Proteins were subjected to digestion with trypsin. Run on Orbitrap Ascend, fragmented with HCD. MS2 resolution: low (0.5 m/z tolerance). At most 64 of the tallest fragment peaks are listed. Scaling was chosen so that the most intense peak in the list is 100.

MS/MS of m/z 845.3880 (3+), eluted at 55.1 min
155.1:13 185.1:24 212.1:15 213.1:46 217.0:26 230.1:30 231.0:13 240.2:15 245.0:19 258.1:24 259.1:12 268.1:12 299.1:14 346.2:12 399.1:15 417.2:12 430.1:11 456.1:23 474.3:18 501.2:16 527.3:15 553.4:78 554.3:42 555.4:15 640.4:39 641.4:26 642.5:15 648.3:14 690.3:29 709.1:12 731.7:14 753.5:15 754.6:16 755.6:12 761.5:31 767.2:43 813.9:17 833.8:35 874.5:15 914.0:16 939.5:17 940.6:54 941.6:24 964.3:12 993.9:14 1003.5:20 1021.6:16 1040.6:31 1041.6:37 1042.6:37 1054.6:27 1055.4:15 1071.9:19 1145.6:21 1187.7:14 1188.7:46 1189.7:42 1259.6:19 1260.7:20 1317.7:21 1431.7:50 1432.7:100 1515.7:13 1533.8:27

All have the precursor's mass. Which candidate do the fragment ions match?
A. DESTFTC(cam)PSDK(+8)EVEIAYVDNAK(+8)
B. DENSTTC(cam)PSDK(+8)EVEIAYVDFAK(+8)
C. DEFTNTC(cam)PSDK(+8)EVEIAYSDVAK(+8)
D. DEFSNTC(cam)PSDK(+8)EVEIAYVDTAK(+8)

Best fit: C
b and y ions matched: 6 for A, 4 for B, 15 for C and 4 for D.

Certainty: very high, 99%
Annotated peaks: 1432.7: b12; 833.8: y15 2+; 761.5: y7; 690.3: y6; 217.0: a2; 1145.6: y20 2+; 1003.5: y9; 1071.9: y19 2+; 245.0: b2; 1021.6: y18 2+; 914.0: y16 2+ or b16-H2O 2+; 527.3: y5; 874.5: y8; 155.1: y1